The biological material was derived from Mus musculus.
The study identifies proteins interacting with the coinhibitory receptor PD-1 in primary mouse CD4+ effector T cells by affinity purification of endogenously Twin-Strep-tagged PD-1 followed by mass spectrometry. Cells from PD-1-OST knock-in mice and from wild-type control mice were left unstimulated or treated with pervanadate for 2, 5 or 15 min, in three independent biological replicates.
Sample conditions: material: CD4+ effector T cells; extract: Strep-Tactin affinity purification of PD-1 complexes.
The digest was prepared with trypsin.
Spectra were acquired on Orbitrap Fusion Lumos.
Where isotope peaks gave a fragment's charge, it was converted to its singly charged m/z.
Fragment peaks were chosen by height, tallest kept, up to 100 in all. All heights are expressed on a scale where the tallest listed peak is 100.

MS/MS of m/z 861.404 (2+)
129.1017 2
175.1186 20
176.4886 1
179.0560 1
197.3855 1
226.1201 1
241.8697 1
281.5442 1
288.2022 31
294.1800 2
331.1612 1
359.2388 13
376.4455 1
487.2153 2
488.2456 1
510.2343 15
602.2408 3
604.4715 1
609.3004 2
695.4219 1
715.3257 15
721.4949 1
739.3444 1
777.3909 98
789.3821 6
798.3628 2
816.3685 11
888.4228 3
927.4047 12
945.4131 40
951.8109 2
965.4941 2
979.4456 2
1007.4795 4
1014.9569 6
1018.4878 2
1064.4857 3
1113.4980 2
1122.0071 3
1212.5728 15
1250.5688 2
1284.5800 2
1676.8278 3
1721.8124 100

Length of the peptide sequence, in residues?
A total of 16 residues.

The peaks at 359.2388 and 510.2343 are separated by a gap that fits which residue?
The distance between the peaks is 150.9955, which fits the residue mass of cysteine (C) with trioxidation, 150.9939.

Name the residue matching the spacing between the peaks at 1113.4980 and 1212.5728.
With a residue mass of 99.0684, valine (V) matches the gap of 99.0748.

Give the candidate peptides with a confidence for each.
- AGDKDDITEPAVC(triox)ALR (0.90)

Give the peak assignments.
175.1186 is y1+, 288.2022 is y2+, 359.2388 is y3+, 487.2153 is b5+, 510.2343 is y4+, 602.2408 is b6+, 609.3004 is y5+, 715.3257 is b7+, 777.3909 is y7+, 798.3628 is b8-H2O+, 816.3685 is b8+, 888.4228 is y8-H2O+, 927.4047 is b9-H2O+, 945.4131 is b9+, 1007.4795 is y9+, 1113.4980 is b11+, 1212.5728 is b12+

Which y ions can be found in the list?
y1, y2, y3, y4, y5, y7 and y9.

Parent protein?
Junction plakoglobin (Jup, Q02257), residues 445 to 460.

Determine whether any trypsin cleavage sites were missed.
1, located after K4.

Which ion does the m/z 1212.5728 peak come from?
The peak at m/z 1212.5728 is b12+: the first 12 residues (AGDKDDITEPAV), charge 1+.